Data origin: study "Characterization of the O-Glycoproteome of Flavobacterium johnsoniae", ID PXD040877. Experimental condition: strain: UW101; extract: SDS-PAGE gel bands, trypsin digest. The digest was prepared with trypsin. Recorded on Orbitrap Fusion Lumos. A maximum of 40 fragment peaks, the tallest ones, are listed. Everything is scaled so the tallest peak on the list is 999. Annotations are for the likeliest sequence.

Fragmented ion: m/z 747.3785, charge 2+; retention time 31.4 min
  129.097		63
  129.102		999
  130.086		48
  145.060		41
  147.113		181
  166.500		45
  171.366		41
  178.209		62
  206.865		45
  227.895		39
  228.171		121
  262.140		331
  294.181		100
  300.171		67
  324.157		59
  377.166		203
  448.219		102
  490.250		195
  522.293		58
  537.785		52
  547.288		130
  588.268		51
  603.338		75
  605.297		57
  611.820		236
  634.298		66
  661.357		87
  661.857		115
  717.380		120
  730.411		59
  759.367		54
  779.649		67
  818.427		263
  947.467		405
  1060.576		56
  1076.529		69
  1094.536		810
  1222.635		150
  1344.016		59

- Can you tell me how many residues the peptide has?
  13 residues in total.

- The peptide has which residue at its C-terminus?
  K, lysine.

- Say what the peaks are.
  147.113: y1
262.140: y2
377.166: y3
490.250: y4
603.338: y5
717.380: y6
818.427: y7
947.467: y8
1094.536: y9
1222.635: y10
611.820: y10 2+
661.357: y11 2+
547.288: b5
129.102: y1-H2O
130.086: y1-NH3
1076.529: y9-H2O
759.367: b7-H2O
145.060: a2
228.171: VK internal
661.857: y11 2+ isotope

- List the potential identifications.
  GDVKFETNLLDDK 0.99

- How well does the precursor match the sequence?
  The m/z should be 747.3777 in theory, so the error is +1.0 ppm.